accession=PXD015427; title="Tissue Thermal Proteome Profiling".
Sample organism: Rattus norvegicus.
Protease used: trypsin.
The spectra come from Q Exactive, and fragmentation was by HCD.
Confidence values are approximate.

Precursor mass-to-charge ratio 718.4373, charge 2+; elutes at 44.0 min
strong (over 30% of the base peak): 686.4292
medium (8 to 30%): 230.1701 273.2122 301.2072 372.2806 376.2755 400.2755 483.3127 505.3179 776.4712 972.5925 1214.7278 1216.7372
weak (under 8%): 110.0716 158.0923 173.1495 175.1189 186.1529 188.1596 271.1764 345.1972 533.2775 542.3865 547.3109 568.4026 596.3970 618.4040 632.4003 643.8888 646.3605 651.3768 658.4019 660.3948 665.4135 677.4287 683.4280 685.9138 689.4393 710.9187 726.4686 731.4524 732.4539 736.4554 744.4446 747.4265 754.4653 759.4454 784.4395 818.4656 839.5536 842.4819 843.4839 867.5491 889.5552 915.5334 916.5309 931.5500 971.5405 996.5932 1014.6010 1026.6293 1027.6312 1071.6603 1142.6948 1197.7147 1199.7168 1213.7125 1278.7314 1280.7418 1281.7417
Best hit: [+229.1629]-AVM[+15.9949]ISAIEK[+229.1629] (high, 99%)
Modifications: a TMT 6/10/11-plex tag on the N-terminus, oxidation on M3 and a TMT 6/10/11-plex tag on K9 | Formula: C58[13C]8H116N12[15N]2O18S | Calculated mass: 1434.8522 Da | Precursor mass error: +5.5 ppm | Cleavages seen: 8 of 8 | Measured neutral mass: 1434.860 Da
Fragment ions:
230.1701	tag ion
273.2122	a1
301.2072	b1
372.2806	a2
376.2755	y1
400.2755	b2
483.3127	b3-CH4SO
505.3179	y2
547.3109	b3
596.3970	b4-CH4SO
618.4040	y3
632.4003	a4
660.3948	b4
683.4280	b5-CH4SO
686.4292	precursor-CH4SO++
689.4393	y4
747.4265	b5
754.4653	b6-CH4SO
759.4454	y5-NH3
776.4712	y5
818.4656	b6
867.5491	b7-CH4SO
889.5552	y6
931.5500	b7
972.5925	y7-CH4SO
996.5932	b8-CH4SO
1071.6603	y8-CH4SO